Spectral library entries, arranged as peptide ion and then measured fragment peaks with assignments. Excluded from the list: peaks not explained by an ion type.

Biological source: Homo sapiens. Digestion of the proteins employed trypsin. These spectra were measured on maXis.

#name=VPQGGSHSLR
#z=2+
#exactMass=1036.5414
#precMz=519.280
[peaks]
m=226.120 h=3 = internal-PQ
m=288.206 h=4 = y2
m=412.214 h=21 = y8-H2O++
m=412.704 h=18 = y8-NH3++
m=421.224 h=2 = y8++
m=508.249 h=2 = b6-H2O
m=512.299 h=6 = y4
m=656.358 h=10 = y6
m=713.373 h=66 = y7
m=823.413 h=4 = y8-H2O
m=824.399 h=9 = y8-NH3
m=841.431 h=43 = y8
m=938.483 h=100 = y9
m=1037.554 h=26 = precursor
Est. probability: 99%

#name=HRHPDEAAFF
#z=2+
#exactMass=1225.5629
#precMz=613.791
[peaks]
m=272.124 h=4 = internal-EAA
m=294.169 h=5 = b2
m=386.677 h=8 = b6++
m=431.223 h=6 = b3
m=448.708 h=6 = b8-H2O++
m=772.353 h=13 = b6
m=843.387 h=51 = b7
m=886.432 h=21 = a8
m=914.420 h=100 = b8
m=1061.494 h=26 = b9
Est. probability: 98%